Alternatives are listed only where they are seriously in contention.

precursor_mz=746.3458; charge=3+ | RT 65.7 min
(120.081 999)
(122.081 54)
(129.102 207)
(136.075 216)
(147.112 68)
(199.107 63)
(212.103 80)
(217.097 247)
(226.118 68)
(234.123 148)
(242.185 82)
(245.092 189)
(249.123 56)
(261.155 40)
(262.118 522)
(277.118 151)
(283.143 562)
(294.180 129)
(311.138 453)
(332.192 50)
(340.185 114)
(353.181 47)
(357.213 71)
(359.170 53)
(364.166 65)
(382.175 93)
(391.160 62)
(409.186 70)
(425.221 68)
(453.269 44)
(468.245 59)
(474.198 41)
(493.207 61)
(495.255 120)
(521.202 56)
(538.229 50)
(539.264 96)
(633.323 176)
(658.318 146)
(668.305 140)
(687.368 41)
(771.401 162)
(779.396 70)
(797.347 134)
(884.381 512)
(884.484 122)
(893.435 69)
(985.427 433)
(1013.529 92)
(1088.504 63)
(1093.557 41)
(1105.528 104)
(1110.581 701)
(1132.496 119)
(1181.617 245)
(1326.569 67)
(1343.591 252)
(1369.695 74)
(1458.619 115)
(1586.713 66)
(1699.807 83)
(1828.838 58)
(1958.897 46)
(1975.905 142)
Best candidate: FNFELKDPNFTSEENMFK
Match probability: 99%
Other contenders: none found
Mods: none; Elemental formula: C102H145N23O32S; Explained intensity: 56%; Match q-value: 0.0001; Protein match: Probable quinol oxidase subunit 2 (qoxA, Q99V36); Residues: 279-296; Precursor neutral mass: 2236.016 Da; Order not shown by the fragments: F1-N2, P8-N9
Assigned peaks:
- immonium F, 120.081
- b2, 262.118
- y7, 884.381
- y8, 985.427
- y11, 1343.591
- y1-H2O, 129.102
- b2-NH3, 245.092
- int. FE, 277.118
- a2, 234.123
- y16, 1975.905
- y5, 668.305
- y6, 797.347
- y2, 294.180
- y9, 1132.496
- y12, 1458.619
- b9, 1105.528
- y4, 539.264
- y14, 1699.807
- int. LK, 242.185
- int. PN, 212.103
- int. LKD, 357.213
- b3, 409.186
- y1, 147.112
- y3, 425.221
- y11-NH3, 1326.569
- y13, 1586.713
- b9-NH3, 1088.504
- int. NFE, 391.160
- y15, 1828.838
- b4-NH3, 521.202
- int. FT, 249.123
- int. PNF, 359.170
- b4, 538.229
- int. DPNF, 474.198

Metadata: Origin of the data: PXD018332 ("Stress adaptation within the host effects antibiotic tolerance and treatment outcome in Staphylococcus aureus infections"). The specimen is from Staphylococcus aureus. The sample: extract: insoluble protein fraction, trypsin digest. Digestion enzyme: trypsin. The instrument in this experiment was Q Exactive.